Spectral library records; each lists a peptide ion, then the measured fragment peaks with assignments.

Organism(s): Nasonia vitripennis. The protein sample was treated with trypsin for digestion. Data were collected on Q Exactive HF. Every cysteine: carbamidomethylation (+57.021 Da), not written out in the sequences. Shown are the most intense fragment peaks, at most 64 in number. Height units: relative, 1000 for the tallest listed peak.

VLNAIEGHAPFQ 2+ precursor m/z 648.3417
[101.071,131] = imm(Q)
[102.055,205] = imm(E)
[110.071,294] = imm(H)
[120.081,461] = imm(F)
[129.102,739]
[130.049,204] = y1-NH3
[130.086,215]
[133.042,63]
[136.075,538]
[143.117,128]
[147.076,359] = y1
[147.112,375]
[158.092,142] = NA-CO internal
[169.096,56] = AP internal
[173.128,132]
[175.119,218]
[185.164,1000] = a2
[186.087,182] = NA internal
[187.144,57]
[199.180,153]
[200.139,59] = LN-CO internal
[201.123,560]
[213.159,548] = b2
[215.139,121] = IE-CO internal
[228.133,149] = LN internal
[229.117,334]
[243.133,135] = IE internal
[245.127,133] = PF internal
[249.159,233]
[262.117,140]
[262.149,57]
[266.124,62] = GHA internal
[277.154,61]
[294.145,57] = y2
[299.170,241] = LNA internal
[307.143,276]
[327.202,353] = b3
[391.197,328] = y3
[395.166,249] = EGHA internal
[398.240,316] = b4
[443.233,178]
[462.232,175] = y4
[476.244,66] = y9-H2O++
[480.256,65]
[508.249,290]
[515.322,72]
[579.285,220]
[596.302,54]
[599.294,60] = y5
[605.293,236]
[622.290,137]
[656.310,150] = y6
[693.336,305]
[694.328,68]
[718.370,62]
[767.337,66] = y7-H2O
[785.354,265] = y7
[805.392,72]
[898.444,254] = y8
[905.475,161] = b9
[969.473,141] = y9
[976.473,152]
[1020.502,175]
[1083.521,284] = y10
How sure: 0.99

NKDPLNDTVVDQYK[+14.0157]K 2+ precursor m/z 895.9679
[129.102,173] = y1-H2O
[143.117,107]
[183.148,33] = PL-CO internal
[184.108,37]
[199.107,40]
[209.092,162]
[211.143,31] = PL internal
[225.134,46] = b2-H2O
[226.118,186] = b2-NH3
[243.144,287] = b2
[254.112,49]
[272.122,58]
[289.224,67] = y2
[305.123,17]
[306.181,19] = YK[+14.0157] internal
[323.134,79]
[340.161,143] = b3-H2O
[341.143,113] = b3-NH3
[358.171,831] = b3
[440.213,83] = DPLN internal
[452.285,44] = y3
[562.333,35] = y4-H2O
[563.317,30] = y4-NH3
[568.307,55] = b5
[580.346,263] = y4
[682.353,37] = b6
[695.370,154] = y5
[708.375,18] = y12-H2O++
[708.873,36] = y12-NH3++
[717.244,17]
[717.384,421] = y12++
[765.888,17] = y13-H2O++
[774.896,125] = y13++
[780.364,19]
[794.437,129] = y6
[797.377,73] = b7
[822.914,17] = b14++
[823.411,32] = b14++ isotope
[831.919,65]
[838.951,78] = y14++
[843.940,53]
[854.430,43]
[870.431,15]
[878.449,37]
[878.931,69]
[886.965,89] = precursor-H2O++
[887.456,361] = precursor-NH3++
[893.505,90] = y7
[994.555,232] = y8
[997.484,42] = b9
[1096.556,31] = b10
[1109.586,129] = y9
[1211.586,116] = b11
[1223.624,193] = y10
[1287.655,17]
[1305.668,52]
[1336.706,62] = y11
[1415.754,70] = y12-H2O
[1416.745,74] = y12-NH3
[1433.761,1000] = y12
[1502.709,37] = b13
[1530.791,18] = y13-H2O
[1531.771,38] = y13-NH3
[1548.790,277] = y13
How sure: 0.90

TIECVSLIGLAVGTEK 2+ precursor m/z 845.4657
[120.081,193]
[129.066,71]
[129.102,216] = y1-H2O
[130.086,73] = y1-NH3
[136.076,145]
[143.118,77]
[147.112,175] = y1
[187.144,947] = a2
[212.102,74]
[215.139,524] = b2
[232.110,77] = CV-CO internal
[233.127,92]
[243.133,95] = IE internal
[254.149,113]
[260.105,87] = CV internal
[261.124,102]
[272.069,112] = EC-H2O internal
[272.160,121]
[290.079,212] = EC internal
[298.138,72]
[344.182,173] = b3
[357.251,108]
[377.201,78] = y3
[385.246,114]
[408.188,80]
[413.191,110]
[434.224,356] = y4
[458.167,77]
[494.258,86]
[504.207,116] = b4
[523.321,75]
[533.293,231] = y5
[541.334,880]
[571.324,402]
[585.266,77] = b5-H2O
[604.332,303] = y6
[652.370,110]
[674.291,74]
[717.412,127] = y7
[749.384,75]
[760.366,76]
[774.436,1000] = y8
[782.499,160]
[783.488,76]
[836.420,107]
[870.483,90] = y9-NH3
[887.521,487] = y9
[985.507,157]
[1000.607,222] = y10
[1009.602,126]
[1012.607,96]
[1064.511,141]
[1065.495,92]
[1084.573,80]
[1087.637,879] = y11
[1103.533,78]
[1111.671,96]
[1186.702,257] = y12
[1193.563,176]
[1194.586,96]
[1231.642,101]
[1306.646,90]
[1346.735,193] = y13
[1475.783,214] = y14
How sure: 0.90